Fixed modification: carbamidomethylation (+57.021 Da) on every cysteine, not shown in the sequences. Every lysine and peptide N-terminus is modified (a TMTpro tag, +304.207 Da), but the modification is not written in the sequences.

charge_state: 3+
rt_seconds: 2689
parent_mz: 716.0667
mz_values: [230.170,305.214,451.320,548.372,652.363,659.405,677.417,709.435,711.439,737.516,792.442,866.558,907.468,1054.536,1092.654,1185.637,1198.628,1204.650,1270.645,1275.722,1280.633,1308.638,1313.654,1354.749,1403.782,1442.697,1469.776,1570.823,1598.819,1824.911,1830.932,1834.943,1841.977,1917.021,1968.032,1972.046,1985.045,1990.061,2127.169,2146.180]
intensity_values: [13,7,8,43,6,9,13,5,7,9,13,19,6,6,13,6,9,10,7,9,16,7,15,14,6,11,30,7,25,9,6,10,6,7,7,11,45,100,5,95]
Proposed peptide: KEPEFDDEPK
ID confidence: 99%
Modified residues: only the fixed ones
Calculated mass: 2145.1775 Da
Error: +0.3 ppm
Matched intensity: 51%
Bond coverage: 8 of 9
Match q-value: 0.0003
Precursor neutral mass: 2145.178 Da
Residues whose order the peaks leave open: P3-E4
Annotated peaks:
305.214 cleaved tag
451.320 y1
548.372 y2
659.405 y3-H2O
677.417 y3
737.516 b1
792.442 y4
866.558 b2
907.468 y5
1054.536 y6
1092.654 b4
1280.633 y8
1354.749 b6
1469.776 b7
1570.823 a8
1598.819 b8
2146.180 parent

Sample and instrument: Derived from Rattus norvegicus. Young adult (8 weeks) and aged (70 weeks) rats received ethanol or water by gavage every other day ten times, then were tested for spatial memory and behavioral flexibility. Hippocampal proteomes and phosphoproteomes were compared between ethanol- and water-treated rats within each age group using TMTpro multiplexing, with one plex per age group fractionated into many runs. Experimental condition: material: hippocampus; time: young adult (8 weeks old at start); tmt mix: ethanol gavage and water gavage rats; fraction: 19. The protease used was trypsin. What were the spectra measured on? Q Exactive HF.